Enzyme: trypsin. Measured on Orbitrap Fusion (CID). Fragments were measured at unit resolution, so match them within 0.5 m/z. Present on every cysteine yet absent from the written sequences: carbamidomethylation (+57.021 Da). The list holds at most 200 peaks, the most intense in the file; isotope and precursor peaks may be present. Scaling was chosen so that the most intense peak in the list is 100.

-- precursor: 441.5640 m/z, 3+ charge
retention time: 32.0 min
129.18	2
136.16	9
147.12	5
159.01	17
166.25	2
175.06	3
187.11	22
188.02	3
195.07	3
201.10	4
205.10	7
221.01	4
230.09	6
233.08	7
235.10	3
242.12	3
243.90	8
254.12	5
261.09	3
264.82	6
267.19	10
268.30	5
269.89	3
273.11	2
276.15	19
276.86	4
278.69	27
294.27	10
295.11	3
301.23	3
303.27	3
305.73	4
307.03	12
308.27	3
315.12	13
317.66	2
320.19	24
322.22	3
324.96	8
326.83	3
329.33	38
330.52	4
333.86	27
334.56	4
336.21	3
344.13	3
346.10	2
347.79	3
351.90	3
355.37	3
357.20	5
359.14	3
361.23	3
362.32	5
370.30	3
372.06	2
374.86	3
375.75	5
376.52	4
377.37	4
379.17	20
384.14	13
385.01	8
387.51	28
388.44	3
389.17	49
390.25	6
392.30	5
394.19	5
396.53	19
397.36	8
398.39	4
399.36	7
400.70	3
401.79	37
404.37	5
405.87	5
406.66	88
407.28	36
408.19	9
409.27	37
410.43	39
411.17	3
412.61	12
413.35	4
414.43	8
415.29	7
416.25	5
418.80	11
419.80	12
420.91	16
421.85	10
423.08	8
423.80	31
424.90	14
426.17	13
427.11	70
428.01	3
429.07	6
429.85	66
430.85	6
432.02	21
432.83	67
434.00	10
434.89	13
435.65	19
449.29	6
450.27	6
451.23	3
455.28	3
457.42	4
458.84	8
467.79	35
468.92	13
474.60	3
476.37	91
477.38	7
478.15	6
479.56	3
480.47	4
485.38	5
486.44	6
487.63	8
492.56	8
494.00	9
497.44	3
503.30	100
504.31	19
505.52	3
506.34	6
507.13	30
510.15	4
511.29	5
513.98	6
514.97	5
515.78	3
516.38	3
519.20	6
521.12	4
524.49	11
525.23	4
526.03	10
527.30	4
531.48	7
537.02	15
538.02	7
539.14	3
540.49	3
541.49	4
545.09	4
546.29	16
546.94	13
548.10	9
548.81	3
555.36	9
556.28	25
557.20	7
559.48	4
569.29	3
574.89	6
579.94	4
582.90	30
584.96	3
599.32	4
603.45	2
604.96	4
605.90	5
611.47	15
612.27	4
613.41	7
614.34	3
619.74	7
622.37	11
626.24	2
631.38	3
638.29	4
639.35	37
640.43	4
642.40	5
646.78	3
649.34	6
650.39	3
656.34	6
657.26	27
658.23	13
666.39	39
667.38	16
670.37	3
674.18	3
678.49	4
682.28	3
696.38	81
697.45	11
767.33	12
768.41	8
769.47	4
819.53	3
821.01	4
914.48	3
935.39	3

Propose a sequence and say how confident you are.
RHDFTYNLTR
Estimated probability: 99%

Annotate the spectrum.
| m/z | ion |
|---|---|
| 136.16 | imm Y |
| 276.15 | y2 |
| 278.69 | b4^2 |
| 294.27 | b2 |
| 320.19 | b5-18^2 |
| 329.33 | b5^2 |
| 333.86 | y5^2 |
| 389.17 | y3 |
| 390.25 | y3 13C |
| 401.79 | b6-18^2 |
| 409.27 | b3 |
| 435.65 | p-18^3 |
| 458.84 | b7-18^2 |
| 467.79 | b7^2 |
| 503.30 | y4 |
| 504.31 | y4 13C |
| 524.49 | b8^2 |
| 556.28 | b4 |
| 557.20 | b4 13C |
| 639.35 | b5-18 |
| 640.43 | b5-18 13C |
| 657.26 | b5 |
| 658.23 | b5 13C |
| 666.39 | y5 |
| 667.38 | y5 13C |
| 767.33 | y6 |
| 914.48 | y7 |